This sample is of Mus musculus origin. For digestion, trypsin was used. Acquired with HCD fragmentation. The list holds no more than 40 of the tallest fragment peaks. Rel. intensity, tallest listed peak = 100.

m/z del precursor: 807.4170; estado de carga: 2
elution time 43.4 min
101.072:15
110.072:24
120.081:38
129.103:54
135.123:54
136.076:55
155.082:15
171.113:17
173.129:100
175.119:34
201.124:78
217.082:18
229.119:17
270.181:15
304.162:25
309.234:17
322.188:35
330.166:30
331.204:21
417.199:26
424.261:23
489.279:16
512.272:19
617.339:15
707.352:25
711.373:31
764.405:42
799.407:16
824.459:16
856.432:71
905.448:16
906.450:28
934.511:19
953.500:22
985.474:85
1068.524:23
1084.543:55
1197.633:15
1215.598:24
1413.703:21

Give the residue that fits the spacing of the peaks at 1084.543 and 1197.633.
Gap of 113.090 observed, consistent with residue mass 113.084 for leucine or isoleucine (L/I).

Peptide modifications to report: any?
The answer is no.

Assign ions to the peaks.
y1 175.119, y2 322.188, y6 799.407, y7 856.432, y8 985.474, y9 1084.543, y10 1197.633, y12 1413.703, y12 2+ 707.352, b2 201.124, b4 417.199, b5-H2O 512.272, a2 173.129, internal TD 217.082, internal DL 229.119, internal TDL 330.166, imm. F 120.081, imm. Y 136.076

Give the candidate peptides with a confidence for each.
TVTDLVEGGKYEFR
Posterior probability: 0.99